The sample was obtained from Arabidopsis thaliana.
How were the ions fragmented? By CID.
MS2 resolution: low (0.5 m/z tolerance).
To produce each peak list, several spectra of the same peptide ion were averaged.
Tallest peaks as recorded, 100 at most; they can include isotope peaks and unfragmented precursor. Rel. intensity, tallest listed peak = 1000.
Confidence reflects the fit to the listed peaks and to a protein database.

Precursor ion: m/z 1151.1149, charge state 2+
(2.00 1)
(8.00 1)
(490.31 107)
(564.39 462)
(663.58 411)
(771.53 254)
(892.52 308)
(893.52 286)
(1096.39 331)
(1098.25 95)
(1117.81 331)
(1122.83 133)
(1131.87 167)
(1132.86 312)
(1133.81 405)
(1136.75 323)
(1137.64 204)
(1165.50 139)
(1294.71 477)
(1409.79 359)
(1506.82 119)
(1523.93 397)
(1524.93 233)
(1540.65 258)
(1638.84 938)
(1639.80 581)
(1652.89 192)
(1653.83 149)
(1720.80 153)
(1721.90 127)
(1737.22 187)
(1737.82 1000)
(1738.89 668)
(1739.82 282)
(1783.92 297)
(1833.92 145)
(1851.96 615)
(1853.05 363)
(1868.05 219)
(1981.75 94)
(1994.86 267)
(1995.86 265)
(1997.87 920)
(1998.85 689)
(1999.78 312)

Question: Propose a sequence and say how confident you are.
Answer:
- [iTRAQ8plex]-NVMENC[Carbamidomethyl]IENMVVLK[iTRAQ8plex] (confidence 0.99)

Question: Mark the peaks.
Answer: b12 1737.82, b11 1638.84, b12+i 1738.89, b11+i 1639.80, b8 1294.71, y2 564.39, y3 663.58, y10 1523.93, y9 1409.79, y7 1136.75, b5 892.52, y12 1783.92, y10+i 1524.93, y7+i 1137.64, y11 1652.89, b12-17 1720.80, y11+i 1653.83, b13-17 1833.92, b7 1165.50, b12-17+i 1721.90, y10-17 1506.82, a2 490.31